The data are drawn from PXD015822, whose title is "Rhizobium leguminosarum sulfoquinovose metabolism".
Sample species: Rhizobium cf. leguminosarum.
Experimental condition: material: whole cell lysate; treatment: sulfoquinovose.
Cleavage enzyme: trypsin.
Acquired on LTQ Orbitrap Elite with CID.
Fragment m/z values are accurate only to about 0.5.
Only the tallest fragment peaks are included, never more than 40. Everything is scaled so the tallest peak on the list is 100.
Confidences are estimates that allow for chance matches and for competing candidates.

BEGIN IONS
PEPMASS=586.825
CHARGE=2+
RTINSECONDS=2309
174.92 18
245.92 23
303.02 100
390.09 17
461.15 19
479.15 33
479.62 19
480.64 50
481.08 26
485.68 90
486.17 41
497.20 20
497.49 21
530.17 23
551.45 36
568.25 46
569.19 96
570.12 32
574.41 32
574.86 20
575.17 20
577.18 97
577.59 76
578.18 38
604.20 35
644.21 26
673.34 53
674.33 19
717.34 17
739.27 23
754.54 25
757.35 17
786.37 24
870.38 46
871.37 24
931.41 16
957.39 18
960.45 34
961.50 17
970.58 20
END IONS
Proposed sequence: IVDQIWDKR (toss-up, 50%) / LVDQIWDKR (toss-up, 50%)
These differ only by I and L, which have the same mass.
Observed mass: 1171.635 Da
Annotation for the first candidate: 174.92 [y1]; 303.02 [y2]; 604.20 [y4]; 717.34 [y5]; 960.45 [y7]; 480.64 [y7 2+]; 530.17 [y8 2+]; 569.19 [b5]; 870.38 [b7]; 577.59 [p-H2O 2+]; 570.12 [b5 13C]; 871.37 [b7 13C]; 961.50 [y7 13C]